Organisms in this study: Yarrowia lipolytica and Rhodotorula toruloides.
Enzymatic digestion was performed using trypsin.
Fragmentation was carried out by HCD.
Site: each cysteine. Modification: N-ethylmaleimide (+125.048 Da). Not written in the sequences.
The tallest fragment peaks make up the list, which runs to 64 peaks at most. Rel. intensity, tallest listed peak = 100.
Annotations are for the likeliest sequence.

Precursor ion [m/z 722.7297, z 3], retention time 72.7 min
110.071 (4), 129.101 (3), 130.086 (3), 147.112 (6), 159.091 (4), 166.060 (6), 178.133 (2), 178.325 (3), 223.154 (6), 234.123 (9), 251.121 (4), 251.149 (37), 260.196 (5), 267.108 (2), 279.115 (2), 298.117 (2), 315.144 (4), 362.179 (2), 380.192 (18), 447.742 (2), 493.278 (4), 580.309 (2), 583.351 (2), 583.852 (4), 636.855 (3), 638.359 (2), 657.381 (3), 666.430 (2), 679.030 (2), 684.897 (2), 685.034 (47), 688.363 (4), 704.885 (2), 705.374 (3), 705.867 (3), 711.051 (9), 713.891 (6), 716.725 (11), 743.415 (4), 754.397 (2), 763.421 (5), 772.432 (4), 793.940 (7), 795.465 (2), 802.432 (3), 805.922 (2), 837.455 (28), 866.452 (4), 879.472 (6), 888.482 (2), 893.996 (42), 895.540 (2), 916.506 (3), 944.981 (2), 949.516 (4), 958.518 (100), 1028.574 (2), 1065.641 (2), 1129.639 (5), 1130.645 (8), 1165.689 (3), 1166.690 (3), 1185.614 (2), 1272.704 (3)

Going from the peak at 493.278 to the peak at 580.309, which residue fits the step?
That is a gap of 87.031, so it matches serine (S) (residue mass 87.032).

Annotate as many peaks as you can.
110.071	immonium H
129.101	y1-H2O
130.086	y1-NH3
147.112	y1
223.154	a2
251.149	b2
260.196	y2
267.108	int HE
362.179	b3-H2O
380.192	b3
447.742	b8 2+
493.278	b4
580.309	b5
636.855	y12 2+
685.034	y19 3+
716.725	precursor-H2O 3+
743.415	y14 2+
763.421	b15-H2O 2+
772.432	b15 2+
793.940	y15 2+
837.455	y16 2+
866.452	y8
879.472	b17-H2O 2+
888.482	b17 2+
893.996	y17 2+
944.981	b18-H2O 2+
949.516	y18-H2O 2+
958.518	y18 2+
1272.704	y12

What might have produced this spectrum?
LHELSTGRPPLVATAMTMLK
Confidence: almost certain, 99%